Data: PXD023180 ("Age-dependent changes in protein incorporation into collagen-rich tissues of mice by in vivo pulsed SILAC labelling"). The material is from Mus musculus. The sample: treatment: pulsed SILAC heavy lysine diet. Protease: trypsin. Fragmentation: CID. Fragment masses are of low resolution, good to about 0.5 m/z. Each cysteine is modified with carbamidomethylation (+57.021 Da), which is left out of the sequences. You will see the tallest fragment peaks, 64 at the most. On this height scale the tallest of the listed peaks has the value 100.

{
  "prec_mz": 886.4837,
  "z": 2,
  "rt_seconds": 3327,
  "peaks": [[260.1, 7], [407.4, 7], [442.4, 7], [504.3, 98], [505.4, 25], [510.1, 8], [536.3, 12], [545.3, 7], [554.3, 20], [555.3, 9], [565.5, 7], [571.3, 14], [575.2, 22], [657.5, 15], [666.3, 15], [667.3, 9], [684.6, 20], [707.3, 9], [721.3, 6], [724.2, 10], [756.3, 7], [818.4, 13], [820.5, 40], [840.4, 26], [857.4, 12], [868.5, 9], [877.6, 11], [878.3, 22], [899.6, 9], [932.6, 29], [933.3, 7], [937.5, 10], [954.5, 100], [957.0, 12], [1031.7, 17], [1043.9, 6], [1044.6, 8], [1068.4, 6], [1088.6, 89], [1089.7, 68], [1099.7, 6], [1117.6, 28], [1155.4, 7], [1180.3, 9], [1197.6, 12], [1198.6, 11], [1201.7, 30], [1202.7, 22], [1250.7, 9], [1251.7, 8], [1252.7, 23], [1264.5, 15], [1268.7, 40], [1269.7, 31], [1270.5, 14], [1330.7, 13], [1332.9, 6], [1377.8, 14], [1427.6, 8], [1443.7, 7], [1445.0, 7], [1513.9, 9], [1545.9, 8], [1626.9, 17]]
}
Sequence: QVTLEIGVNNEAPFIK (99%)
Elemental formula: C80H130N20O25
Monoisotopic mass: 1770.9516 Da
Precursor error: +0.7 ppm
Backbone bonds with an ion: 12 of 15
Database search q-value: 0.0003
From protein: Desmocollin-3 (Dsc3, P55850)
Protein positions: 430-445
Residues the ladder does not order: Q1-T3, I15-K16
Peak annotations:
  260.1 y2
  407.4 y3
  442.4 b4
  504.3 y4
  505.4 y4 M+1
  554.3 b5-NH3
  555.3 b5-NH3 M+1
  571.3 b5
  575.2 y5
  666.3 b6-H2O or y12²⁺
  684.6 b6
  724.2 b7-NH3
  818.4 y7
  840.4 b8
  877.6 parent-H2O²⁺
  932.6 y8
  937.5 b9-NH3
  954.5 b9
  1031.7 y9
  1068.4 b10
  1088.6 y10
  1089.7 y10 M+1
  1197.6 b11
  1198.6 b11 M+1
  1201.7 y11
  1202.7 y11 M+1
  1250.7 b12-H2O
  1268.7 b12
  1269.7 b12 M+1
  1330.7 y12
  1443.7 y13
  1626.9 y15-NH3